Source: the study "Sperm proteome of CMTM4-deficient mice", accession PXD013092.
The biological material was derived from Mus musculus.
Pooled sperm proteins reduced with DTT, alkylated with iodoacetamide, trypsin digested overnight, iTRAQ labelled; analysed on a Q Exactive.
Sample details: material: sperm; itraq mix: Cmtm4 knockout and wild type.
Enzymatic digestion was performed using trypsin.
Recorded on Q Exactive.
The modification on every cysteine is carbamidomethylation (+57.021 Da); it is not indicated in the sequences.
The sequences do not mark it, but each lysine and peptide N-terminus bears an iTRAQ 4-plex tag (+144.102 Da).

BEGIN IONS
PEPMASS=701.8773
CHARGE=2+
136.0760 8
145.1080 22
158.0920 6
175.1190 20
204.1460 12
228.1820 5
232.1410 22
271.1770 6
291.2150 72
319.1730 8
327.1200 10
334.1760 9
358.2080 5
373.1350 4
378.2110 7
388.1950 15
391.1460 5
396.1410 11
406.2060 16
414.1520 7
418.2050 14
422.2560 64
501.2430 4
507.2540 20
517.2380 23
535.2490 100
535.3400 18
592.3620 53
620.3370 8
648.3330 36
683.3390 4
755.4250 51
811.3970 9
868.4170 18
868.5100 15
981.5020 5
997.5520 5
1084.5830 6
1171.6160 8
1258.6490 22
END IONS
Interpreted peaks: 291.2150 -> y1, 422.2560 -> y2, 535.3400 -> y3, 592.3620 -> y4, 755.4250 -> y5, 868.5100 -> y6, 997.5520 -> y7, 1084.5830 -> y8, 1171.6160 -> y9, 232.1410 -> b1, 319.1730 -> b2, 406.2060 -> b3, 535.2490 -> b4, 648.3330 -> b5, 811.3970 -> b6, 868.4170 -> b7, 981.5020 -> b8, 388.1950 -> b3-H2O, 517.2380 -> b4-H2O, 204.1460 -> a1, 507.2540 -> a4, 620.3370 -> a5, 334.1760 -> internal-IYG, 136.0760 -> imm Y, 145.1080 -> intact tag
Rank 1: SSSEIYGLMK (prob. 0.99)
PTMs: only the fixed ones
Chemical formula: C56[13C]6H103N13[15N]2O19S
Calculated monoisotopic mass: 1401.7417 Da
Mass error: -1.2 ppm
Matched intensity: 83%
Bond coverage: 9 of 9
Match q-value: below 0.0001
Source protein: Glycerol kinase (Gk, Q64516)